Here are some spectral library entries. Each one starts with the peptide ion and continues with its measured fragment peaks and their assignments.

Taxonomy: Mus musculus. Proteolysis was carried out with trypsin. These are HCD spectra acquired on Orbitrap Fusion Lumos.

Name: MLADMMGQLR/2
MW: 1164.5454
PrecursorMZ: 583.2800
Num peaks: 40
136.076 2
145.061 2
147.113 3
172.115 16
173.056 4
175.119 5 y1
187.072 2 AD internal
187.144 2
215.139 2
217.137 69 a2
245.132 20 b2
278.154 3
288.204 2 y2
300.157 4 LAD internal
302.099 2
316.170 4 b3
318.113 3 ADM internal
372.177 2
391.236 2
431.197 4 b4
456.252 2 y4-NH3
469.213 2
473.284 17 y4
486.243 2
520.281 2
587.303 2 y5-NH3
604.325 21 y5
649.323 4
650.326 5
735.364 38 y6
762.407 3
763.409 5
850.391 38 y7
863.454 3
864.457 9
872.415 3
903.417 2 y8-H2O
904.402 2 y8-NH3
921.427 100 y8
1034.508 17 y9
How sure: 99%